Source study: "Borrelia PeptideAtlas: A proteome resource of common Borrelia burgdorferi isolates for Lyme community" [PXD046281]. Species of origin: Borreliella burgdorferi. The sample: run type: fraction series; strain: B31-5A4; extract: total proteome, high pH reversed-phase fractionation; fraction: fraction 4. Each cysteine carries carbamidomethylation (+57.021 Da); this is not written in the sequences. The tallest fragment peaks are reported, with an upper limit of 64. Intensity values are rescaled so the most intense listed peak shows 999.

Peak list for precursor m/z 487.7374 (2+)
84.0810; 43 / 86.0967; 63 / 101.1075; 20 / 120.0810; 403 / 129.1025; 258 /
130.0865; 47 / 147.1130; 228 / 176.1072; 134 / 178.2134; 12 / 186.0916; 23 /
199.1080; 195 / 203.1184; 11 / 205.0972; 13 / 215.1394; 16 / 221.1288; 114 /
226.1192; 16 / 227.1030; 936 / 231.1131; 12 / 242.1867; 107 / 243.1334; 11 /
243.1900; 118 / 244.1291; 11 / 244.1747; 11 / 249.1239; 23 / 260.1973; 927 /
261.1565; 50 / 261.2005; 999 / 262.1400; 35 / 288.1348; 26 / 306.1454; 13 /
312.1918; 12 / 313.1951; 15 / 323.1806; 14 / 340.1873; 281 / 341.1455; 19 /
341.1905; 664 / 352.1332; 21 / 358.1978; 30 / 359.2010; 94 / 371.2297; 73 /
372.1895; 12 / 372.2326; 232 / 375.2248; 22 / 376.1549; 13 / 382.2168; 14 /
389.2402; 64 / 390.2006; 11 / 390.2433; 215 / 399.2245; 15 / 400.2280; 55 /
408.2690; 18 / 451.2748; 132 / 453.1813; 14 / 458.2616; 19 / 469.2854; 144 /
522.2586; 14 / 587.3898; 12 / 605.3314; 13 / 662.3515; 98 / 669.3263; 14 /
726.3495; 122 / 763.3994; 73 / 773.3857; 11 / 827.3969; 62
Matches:
* FTGFM(ox)LDK (very strong)
PTMs: oxidation on M5; Molecular formula: C45H67N9O13S; Calculated monoisotopic mass: 973.4579 Da; Precursor mass error: +2.4 ppm; Matched intensity: 24%
Peak identities:
- 147.1130: y1
- 262.1400: y2
- 375.2248: y3
- 522.2586: y4
- 669.3263: y5
- 726.3495: y6
- 827.3969: y7
- 249.1239: b2
- 306.1454: b3
- 129.1025: y1-18
- 130.0865: y1-17
- 244.1291: y2-18
- 358.1978: y3-17
- 458.2616: y4-64
- 605.3314: y5-64
- 662.3515: y6-64
- 763.3994: y7-64
- 231.1131: b2-18
- 288.1348: b3-18
- 221.1288: a2
- 84.0810: immonium K-17
- 86.0967: immonium L/I
- 101.1075: immonium K
- 120.0810: immonium F